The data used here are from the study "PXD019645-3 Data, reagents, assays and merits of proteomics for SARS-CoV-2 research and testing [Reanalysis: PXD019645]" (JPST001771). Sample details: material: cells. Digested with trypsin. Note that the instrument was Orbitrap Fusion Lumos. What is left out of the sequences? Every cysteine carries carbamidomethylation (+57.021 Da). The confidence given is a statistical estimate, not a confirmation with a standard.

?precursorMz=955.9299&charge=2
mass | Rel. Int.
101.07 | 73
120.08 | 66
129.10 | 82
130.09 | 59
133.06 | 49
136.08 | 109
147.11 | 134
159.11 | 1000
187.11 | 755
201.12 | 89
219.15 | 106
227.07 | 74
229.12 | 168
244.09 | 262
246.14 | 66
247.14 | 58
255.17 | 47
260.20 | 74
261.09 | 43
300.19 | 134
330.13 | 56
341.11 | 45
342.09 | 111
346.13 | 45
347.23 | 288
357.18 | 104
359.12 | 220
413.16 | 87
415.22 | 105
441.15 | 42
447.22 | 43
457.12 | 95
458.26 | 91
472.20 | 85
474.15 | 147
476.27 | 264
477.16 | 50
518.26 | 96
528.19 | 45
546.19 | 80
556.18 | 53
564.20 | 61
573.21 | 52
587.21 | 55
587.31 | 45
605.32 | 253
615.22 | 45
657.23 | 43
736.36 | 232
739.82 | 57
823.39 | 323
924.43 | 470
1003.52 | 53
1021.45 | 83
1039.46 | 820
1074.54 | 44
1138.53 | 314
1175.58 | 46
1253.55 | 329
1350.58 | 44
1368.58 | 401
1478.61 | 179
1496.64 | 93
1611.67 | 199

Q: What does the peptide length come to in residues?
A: The peptide is 17 residues long.

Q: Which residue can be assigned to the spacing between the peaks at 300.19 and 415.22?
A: The spacing of 115.03 matches aspartate (D), whose residue mass is 115.03.

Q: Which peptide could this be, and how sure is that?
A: SVLDQDDVDTSMEESLK (confidence 0.99)

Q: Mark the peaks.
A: 101.07 (Q immonium); 129.10 (y1-H2O+); 130.09 (y1-NH3+); 147.11 (y1+); 159.11 (a2+); 187.11 (b2+); 201.12 (int. SL); 229.12 (int. LD); 244.09 (int. DQ); 260.20 (y2+); 261.09 (int. ME); 300.19 (b3+); 346.13 (int. EES); 347.23 (y3+); 357.18 (int. LDQ); 359.12 (int. DQD); 415.22 (b4+); 458.26 (y4-H2O+); 472.20 (int. LDQD); 474.15 (int. DQDD); 476.27 (y4+); 477.16 (int. SMEE); 587.31 (y5-H2O+); 605.32 (y5+); 736.36 (y6+); 739.82 (y13-H2O++); 823.39 (y7+); 924.43 (y8+); 1021.45 (y9-H2O+); 1039.46 (y9+); 1138.53 (y10+); 1253.55 (y11+); 1350.58 (y12-H2O+); 1368.58 (y12+); 1496.64 (y13+); 1611.67 (y14+)

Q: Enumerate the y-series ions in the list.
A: y1, y2, y3, y4, y5, y6, y7, y8, y9, y10, y11, y12, y13 and y14.

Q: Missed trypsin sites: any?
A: It has none.

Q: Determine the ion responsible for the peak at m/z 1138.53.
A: The ion observed at m/z 1138.53 is y10+. It represents the last 10 residues (VDTSMEESLK), charge 1+.